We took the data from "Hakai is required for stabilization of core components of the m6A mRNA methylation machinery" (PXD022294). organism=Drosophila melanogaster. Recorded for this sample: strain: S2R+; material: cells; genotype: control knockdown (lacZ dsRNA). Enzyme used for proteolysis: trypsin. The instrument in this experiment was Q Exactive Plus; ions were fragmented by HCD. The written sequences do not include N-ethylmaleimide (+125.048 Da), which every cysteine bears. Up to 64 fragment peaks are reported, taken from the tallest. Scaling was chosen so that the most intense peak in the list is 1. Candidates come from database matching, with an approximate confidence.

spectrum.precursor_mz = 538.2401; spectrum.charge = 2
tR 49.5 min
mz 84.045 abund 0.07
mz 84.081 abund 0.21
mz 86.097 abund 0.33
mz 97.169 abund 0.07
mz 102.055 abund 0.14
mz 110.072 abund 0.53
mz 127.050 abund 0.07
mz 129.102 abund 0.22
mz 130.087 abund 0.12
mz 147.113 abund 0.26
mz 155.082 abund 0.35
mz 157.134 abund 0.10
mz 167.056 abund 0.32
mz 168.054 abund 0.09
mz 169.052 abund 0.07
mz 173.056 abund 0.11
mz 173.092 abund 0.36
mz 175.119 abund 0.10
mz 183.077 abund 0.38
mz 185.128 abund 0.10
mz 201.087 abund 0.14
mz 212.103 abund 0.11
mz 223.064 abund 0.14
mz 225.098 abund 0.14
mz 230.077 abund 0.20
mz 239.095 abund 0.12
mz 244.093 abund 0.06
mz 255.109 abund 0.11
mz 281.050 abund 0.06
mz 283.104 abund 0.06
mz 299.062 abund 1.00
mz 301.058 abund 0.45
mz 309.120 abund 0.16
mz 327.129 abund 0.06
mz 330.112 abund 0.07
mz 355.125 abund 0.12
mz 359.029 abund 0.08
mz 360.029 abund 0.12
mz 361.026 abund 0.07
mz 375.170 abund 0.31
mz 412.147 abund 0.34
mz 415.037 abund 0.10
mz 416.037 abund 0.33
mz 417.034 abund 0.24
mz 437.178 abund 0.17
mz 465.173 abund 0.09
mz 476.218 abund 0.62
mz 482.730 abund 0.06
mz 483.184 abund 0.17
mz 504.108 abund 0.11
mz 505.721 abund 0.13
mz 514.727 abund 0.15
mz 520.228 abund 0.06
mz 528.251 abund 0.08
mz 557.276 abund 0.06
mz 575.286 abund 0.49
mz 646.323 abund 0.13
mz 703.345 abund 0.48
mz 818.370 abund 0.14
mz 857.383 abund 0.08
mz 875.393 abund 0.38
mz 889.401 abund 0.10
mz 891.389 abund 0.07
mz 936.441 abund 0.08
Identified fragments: y1 at 147.11, y2 at 375.17, y3 at 476.22, y4 at 575.29, y5 at 646.32, y6 at 703.35, y7 at 818.37, y8 at 875.39, b2 at 201.09, y1-H2O at 129.10, y1-NH3 at 130.09, y4-H2O at 557.28, y8-H2O at 857.38, b2-H2O at 183.08, b4-H2O at 355.13, b5-H2O at 412.15, b6-H2O at 483.18, a1 at 102.06, a2 at 173.09, int GDG at 230.08, int AGD at 244.09, E-H2O immonium at 84.05, K-NH3 immonium at 84.08
Best candidate: EAGDGAVTCK
Est. probability: 0.99
Monoisotopic mass: 1074.4652 Da; Mass error: +0.4 ppm; Protein match: Filamin-A (cher, Q9VEN1); Protein positions: 1250-1259